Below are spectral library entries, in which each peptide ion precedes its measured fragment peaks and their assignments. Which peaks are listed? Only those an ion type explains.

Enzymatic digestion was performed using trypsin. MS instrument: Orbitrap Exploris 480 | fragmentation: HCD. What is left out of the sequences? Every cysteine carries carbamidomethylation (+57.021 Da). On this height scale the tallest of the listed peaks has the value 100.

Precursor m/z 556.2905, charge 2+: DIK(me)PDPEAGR
158.09 = 2 (y1-NH3)
175.12 = 9 (y1)
201.12 = 15 (a2)
229.12 = 2 (b2)
256.20 = 5 (int. IK(me))
303.18 = 12 (y3)
442.24 = 31 (y8++)
468.28 = 7 (b4)
498.78 = 46 (y9++)
512.25 = 3 (y5-NH3)
529.27 = 100 (y5)
583.31 = 18 (b5)
644.30 = 3 (y6)
724.33 = 2 (y7-NH3)
741.35 = 77 (y7)
809.41 = 2 (b7)
883.47 = 4 (y8)
Probability: 90%

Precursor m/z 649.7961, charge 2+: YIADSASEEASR
129.11 = 4 (Imm-R)
136.08 = 74 (Imm-Y)
157.13 = 18 (int. IA-CO)
158.09 = 5 (y1-NH3)
175.12 = 18 (y1)
185.13 = 10 (int. IA)
187.07 = 4 (int. AD)
249.16 = 78 (a2)
277.15 = 23 (b2)
300.15 = 8 (int. IAD)
333.19 = 4 (y3)
462.23 = 6 (y4)
591.27 = 4 (y5)
678.31 = 13 (y6)
749.34 = 13 (y7)
836.37 = 27 (y8)
951.40 = 25 (y9)
1004.42 = 4 (y10-H2O)
1022.44 = 100 (y10)
1135.52 = 5 (y11)
Probability: 99%

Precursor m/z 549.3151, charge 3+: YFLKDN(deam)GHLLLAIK
120.08 = 41 (Imm-F)
129.10 = 71 (y1-H2O)
130.09 = 30 (y1-NH3)
136.08 = 100 (Imm-Y)
147.11 = 41 (y1)
242.19 = 7 (y2-H2O)
260.20 = 11 (y2)
283.14 = 53 (a2)
311.14 = 18 (b2)
331.23 = 9 (y3)
340.26 = 10 (int. LLL)
444.32 = 7 (y4)
488.73 = 18 (b8++)
545.27 = 14 (b9++)
601.81 = 11 (b10++)
611.86 = 11 (y11++)
612.36 = 11 (y11++ 13C)
668.41 = 8 (y12++)
670.49 = 8 (y6)
979.60 = 7 (y9)
1076.61 = 7 (y10-H2O)
1094.62 = 14 (y10)
Probability: 98%